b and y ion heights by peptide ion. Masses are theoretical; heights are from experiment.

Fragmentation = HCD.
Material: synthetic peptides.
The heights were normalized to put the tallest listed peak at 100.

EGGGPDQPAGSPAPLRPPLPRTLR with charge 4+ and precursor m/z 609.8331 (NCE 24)
599.360=100 y17 3+
543.330=6 y15 3+
642.046=5 y18 3+
712.739=5 y20 3+
495.312=3 y13 3+
567.009=3 y16 3+
641.253=2 b7
680.388=2 y19 3+
524.323=1 y14 3+
742.465=1 y13 2+

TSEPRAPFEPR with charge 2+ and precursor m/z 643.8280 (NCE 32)
272.172=100 y2
485.267=45 y8 2+
1015.484=38 b9
175.119=12 y1
645.336=7 y5
716.373=5 y6
571.283=3 b5
886.442=3 b8
189.087=2 b2
642.321=2 b6
593.304=1 y10 2+
1112.537=1 b10

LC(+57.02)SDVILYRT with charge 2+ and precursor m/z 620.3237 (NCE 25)
966.525=100 y8
274.122=48 b2
665.398=41 y5
552.314=32 y4
439.230=18 y3
563.782=18 y9 2+
879.493=16 y7
575.249=14 b5
764.466=14 y6
1126.556=12 y9
560.795=10 b9 2+
276.167=9 y2
476.181=9 b4
688.333=9 b6
361.154=4 b3
801.417=3 b7
964.481=1 b8

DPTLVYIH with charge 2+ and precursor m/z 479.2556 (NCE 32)
156.077=100 y1
531.293=37 y4
269.161=27 y2
432.224=25 y3
314.135=20 b3
213.087=18 b2
745.424=16 y6
644.377=15 y5

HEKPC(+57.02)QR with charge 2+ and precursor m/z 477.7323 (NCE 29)
688.356=100 y5
267.109=97 b2
560.261=95 y4
817.398=59 y6
175.119=17 y1
395.204=9 b3
409.203=5 y6 2+
344.682=4 y5 2+
303.178=2 y2
463.208=1 y3

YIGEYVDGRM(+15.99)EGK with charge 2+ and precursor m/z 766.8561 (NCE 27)
628.782=100 y11 2+
1256.558=63 y11
693.335=40 y6
1070.494=37 y9
808.362=35 y7
277.155=34 b2
685.324=30 y12 2+
907.430=27 y8
463.219=21 b4
204.134=18 y2
334.176=14 b3
840.377=12 b7
1329.578=12 b11
535.750=9 y9 2+
600.272=9 y10 2+
626.282=7 b5
725.350=6 b6
1199.536=6 y10
600.771=4 b10 2+
1200.535=4 b10
480.212=3 y4
1386.599=3 b12
147.113=2 y1
333.177=2 y3

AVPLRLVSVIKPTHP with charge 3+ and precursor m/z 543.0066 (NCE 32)
728.954=100 y13 2+
116.071=31 y1
680.427=23 y12 2+
451.230=21 y4
171.113=19 b2
756.475=17 b14 2+
579.325=9 y5
253.130=6 y2
692.409=5 y6
935.604=5 b9
1048.688=4 b10
354.177=3 y3
836.535=3 b8
290.166=2 y5 2+
346.708=2 y6 2+
650.435=2 b6
749.503=2 b7
1176.783=2 b11
623.885=1 y11 2+

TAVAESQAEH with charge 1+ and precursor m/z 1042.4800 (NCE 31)
571.247=100 y5
156.077=81 y1
758.368=65 b8
771.327=63 y7
356.156=62 y3
472.240=41 b5
285.119=35 y2
887.411=35 b9
700.290=34 y6
687.331=33 b7
272.160=26 b3
484.215=26 y4
870.395=25 y8
343.198=22 b4
173.092=18 b2

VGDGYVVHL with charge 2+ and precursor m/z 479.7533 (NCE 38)
269.161=100 y2
368.229=23 y3
157.097=17 b2
492.209=11 b5
859.431=9 y8
467.298=8 y4
272.124=5 b3
687.382=5 y6
591.277=3 b6
132.102=2 y1
329.146=2 b4
630.361=2 y5
802.409=2 y7